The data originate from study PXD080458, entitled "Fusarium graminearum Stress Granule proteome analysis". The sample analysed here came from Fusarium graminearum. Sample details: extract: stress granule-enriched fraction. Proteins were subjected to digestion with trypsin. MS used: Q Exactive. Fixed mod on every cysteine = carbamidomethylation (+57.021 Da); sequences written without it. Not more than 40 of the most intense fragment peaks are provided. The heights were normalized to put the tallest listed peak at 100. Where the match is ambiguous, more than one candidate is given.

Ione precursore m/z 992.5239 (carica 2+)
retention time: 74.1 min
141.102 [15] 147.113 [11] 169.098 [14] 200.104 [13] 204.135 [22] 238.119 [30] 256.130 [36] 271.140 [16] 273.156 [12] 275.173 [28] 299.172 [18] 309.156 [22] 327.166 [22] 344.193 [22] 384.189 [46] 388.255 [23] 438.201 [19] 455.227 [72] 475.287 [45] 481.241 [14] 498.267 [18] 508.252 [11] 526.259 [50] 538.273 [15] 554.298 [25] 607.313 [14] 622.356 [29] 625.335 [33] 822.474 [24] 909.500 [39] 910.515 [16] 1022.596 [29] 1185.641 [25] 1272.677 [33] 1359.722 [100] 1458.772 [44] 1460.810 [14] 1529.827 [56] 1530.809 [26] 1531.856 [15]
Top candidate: APSAQAVSSYLSSLFSLAGK
Est. probability: 99%
Modified residues: none
Elemental formula: C89H142N22O29
Monoisotopic mass: 1983.0313 Da
Matched intensity: 86%
Cleavages seen: 17 of 19
Source protein: Ketoreductase domain-containing protein (FUG_LOCUS220942, A0A2H3FU03)
Taxon: Gibberella zeae
Identified fragments:
141.102 [15] [a2] 147.113 [11] [y1] 169.098 [14] [b2] 200.104 [13] [int. AQ] 204.135 [22] [y2] 238.119 [30] [b3-18] 256.130 [36] [b3] 271.140 [16] [int. AQA] 273.156 [12] [?] 275.173 [28] [y3] 299.172 [18] [a4] 309.156 [22] [b4-18] 327.166 [22] [b4] 344.193 [22] [?] 384.189 [46] [int. PSAQ] 388.255 [23] [y4] 438.201 [19] [b5-17] 455.227 [72] [b5] 475.287 [45] [y5] 481.241 [14] [?] 498.267 [18] [a6] 508.252 [11] [b6-18] 526.259 [50] [b6] 538.273 [15] [?] 554.298 [25] [?] 607.313 [14] [b7-18] 622.356 [29] [y6] 625.335 [33] [b7] 822.474 [24] [y8] 909.500 [39] [y9] 910.515 [16] [?] 1022.596 [29] [y10] 1185.641 [25] [y11] 1272.677 [33] [y12] 1359.722 [100] [y13] 1458.772 [44] [y14] 1460.810 [14] [?] 1529.827 [56] [y15] 1530.809 [26] [?] 1531.856 [15] [?]